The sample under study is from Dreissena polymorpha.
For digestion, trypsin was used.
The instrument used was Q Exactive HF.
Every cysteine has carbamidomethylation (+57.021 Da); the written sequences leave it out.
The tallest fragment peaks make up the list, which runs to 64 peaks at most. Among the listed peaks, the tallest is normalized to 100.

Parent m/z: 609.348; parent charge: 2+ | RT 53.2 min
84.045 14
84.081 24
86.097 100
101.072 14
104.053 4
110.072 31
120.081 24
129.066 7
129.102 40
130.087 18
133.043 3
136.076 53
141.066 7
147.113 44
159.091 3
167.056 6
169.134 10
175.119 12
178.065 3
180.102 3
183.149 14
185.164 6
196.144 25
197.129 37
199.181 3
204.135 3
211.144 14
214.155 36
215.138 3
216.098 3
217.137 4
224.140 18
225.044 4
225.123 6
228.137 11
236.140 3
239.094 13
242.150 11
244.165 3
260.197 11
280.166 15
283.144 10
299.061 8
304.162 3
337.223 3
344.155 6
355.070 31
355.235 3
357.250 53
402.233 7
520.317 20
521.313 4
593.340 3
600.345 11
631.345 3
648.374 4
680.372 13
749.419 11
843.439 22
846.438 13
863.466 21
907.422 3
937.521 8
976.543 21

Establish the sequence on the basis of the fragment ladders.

Precursor neutral mass is 1216.681 Da (m/z 609.348, charge state 2+).

y ladder, starting at 19.018 for water plus a proton, read from the C-terminus:
y1 147.113: +128.095 = K
y2 260.197: +113.084 = L/I
y3 357.250: +97.053 = P
y4 520.317: +163.067 = Y
y5 648.374: +128.057 = Q
y6 749.419: +101.045 = T
y7 863.466: +114.047 = N
y8 976.543: +113.077 = L/I
Last y ion to whole peptide (MH+): 241.15 = perhaps L/I + Q (order unknown)

From the N-terminus, the b series, with one proton (1.007) as its origin:
b2 242.150: +241.143 = perhaps L/I + Q (order unknown)
b3 355.235: +113.085 = L/I

Sequence with mass gaps: [gap 241.143]LNTQYPLK. Leu and Ile weigh the same, so both are written L.

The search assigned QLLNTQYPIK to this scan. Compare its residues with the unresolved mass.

241.143 = QL (calculated 241.143)
Total: 1216.682 Da calculated, 1216.681 Da from the precursor.

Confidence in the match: 99%
Peak identities: 147.113: y1, 260.197: y2, 357.250: y3, 520.317: y4, 648.374: y5, 749.419: y6, 863.466: y7, 976.543: y8, 242.150: b2, 355.235: b3, 129.102: y1-H2O, 130.087: y1-NH3, 631.345: y5-NH3, 846.438: y7-NH3, 224.140: b2-H2O, 225.123: b2-NH3, 337.223: b3-H2O, 680.372: b6-H2O, 843.439: b7-H2O, 101.072: a1, 214.155: a2, 600.345: p-H2O 2+, 183.149: internal-PI-CO, 211.144: internal-PI, 216.098: internal-NT, 228.137: internal-LN, 344.155: internal-NTQ, 84.045: Q-NH3 immonium, 84.081: K-NH3 immonium, 86.097: L/I immonium, 136.076: Y immonium